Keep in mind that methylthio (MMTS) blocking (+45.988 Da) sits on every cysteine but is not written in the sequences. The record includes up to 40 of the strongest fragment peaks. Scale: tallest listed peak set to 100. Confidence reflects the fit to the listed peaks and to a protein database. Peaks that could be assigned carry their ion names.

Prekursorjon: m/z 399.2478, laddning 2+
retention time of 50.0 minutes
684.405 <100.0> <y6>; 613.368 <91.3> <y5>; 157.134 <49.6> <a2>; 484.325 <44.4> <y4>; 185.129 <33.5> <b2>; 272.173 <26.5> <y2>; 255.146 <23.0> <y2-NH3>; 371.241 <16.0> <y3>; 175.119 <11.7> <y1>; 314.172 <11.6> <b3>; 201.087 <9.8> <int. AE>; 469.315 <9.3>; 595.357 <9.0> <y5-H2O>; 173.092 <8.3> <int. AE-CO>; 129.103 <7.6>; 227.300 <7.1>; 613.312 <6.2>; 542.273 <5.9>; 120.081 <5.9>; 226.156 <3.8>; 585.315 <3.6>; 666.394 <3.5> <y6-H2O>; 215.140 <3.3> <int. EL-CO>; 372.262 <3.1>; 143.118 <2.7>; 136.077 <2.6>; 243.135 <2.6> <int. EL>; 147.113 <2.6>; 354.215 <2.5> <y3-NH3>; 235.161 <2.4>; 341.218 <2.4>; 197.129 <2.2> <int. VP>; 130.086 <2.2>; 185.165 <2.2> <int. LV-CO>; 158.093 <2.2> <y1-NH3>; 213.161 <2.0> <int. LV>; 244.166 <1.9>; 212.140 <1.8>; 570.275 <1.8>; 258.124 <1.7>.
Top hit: IAELVPR 0.99
Formula: C36H64N10O10
Precursor error: +0.4 ppm
Cleavages seen: 6 of 6
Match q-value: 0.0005
Measured neutral mass: 796.481 Da
Order taken from the database: none

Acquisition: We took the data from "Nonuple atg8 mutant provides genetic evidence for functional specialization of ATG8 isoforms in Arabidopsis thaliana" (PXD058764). The sample analysed here came from Arabidopsis thaliana. The sample: strain: Col-0; material: seedlings, 7-day-old; extract: streptavidin pull-down of biotinylated proteins, on-bead trypsin digest. Protein digestion was performed with trypsin. Recorded with HCD fragmentation (instrument: Orbitrap Exploris 480).